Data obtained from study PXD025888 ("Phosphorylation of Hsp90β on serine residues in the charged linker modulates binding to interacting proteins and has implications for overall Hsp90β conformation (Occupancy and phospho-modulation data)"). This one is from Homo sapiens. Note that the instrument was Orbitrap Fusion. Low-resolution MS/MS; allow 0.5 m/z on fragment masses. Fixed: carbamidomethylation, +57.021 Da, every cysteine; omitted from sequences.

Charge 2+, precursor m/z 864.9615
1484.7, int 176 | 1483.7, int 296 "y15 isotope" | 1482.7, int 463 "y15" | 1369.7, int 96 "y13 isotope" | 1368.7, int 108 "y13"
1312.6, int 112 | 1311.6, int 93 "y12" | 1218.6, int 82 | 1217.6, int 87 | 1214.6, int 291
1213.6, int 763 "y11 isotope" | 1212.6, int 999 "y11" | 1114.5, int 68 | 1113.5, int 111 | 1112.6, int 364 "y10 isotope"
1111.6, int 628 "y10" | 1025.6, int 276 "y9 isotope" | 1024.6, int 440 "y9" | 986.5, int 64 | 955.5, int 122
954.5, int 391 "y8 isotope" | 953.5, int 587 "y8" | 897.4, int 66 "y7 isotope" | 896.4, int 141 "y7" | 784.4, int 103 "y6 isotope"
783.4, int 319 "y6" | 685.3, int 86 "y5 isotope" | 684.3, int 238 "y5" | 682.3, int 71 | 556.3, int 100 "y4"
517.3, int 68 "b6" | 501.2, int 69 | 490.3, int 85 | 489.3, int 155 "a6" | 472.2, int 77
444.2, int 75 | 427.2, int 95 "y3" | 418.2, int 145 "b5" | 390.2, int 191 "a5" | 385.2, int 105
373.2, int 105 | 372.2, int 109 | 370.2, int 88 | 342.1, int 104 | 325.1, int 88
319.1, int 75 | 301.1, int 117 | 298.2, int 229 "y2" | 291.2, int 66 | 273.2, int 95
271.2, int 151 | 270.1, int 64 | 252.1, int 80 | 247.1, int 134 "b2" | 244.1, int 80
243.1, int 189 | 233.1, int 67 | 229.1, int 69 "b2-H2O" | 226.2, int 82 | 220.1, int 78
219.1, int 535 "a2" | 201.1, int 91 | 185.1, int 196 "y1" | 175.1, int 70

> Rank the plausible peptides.
  FVGGGVTSAGLVQEEIR(+10) [99%]